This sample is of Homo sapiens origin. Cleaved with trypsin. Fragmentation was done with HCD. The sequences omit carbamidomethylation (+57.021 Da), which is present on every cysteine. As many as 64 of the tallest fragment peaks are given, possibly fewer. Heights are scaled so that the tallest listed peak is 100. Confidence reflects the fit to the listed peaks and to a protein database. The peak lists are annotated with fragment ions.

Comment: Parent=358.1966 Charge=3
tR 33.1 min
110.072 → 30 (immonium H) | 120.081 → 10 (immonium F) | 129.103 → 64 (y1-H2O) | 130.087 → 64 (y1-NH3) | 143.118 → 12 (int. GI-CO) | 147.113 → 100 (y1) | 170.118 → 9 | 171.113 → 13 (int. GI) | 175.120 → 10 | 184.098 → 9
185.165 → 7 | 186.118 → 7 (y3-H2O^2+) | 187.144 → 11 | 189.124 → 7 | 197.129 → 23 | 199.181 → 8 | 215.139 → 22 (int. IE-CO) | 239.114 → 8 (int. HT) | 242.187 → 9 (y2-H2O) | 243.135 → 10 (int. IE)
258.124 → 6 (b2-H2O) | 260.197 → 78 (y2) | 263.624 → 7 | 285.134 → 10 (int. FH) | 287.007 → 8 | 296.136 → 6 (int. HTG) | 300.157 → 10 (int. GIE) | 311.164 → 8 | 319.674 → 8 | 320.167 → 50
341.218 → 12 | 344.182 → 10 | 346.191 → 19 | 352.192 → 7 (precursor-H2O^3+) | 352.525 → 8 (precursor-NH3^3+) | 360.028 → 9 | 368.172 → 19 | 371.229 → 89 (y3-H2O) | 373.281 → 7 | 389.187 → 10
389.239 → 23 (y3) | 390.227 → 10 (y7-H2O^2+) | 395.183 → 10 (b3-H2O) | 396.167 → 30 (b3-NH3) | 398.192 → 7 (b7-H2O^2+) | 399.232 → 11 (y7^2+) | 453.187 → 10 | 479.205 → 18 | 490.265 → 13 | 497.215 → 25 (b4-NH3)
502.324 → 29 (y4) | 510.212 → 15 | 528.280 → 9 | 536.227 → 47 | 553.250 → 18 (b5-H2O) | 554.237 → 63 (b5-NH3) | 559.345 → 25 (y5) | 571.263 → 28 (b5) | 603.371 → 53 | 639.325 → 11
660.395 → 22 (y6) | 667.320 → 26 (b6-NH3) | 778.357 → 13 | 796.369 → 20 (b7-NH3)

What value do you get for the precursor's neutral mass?
Using (m/z − 1.00728) × 3, the mass is 1071.568 Da.

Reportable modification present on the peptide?
No, nothing to report.

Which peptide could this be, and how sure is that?
* QFHTGIEIK (99%)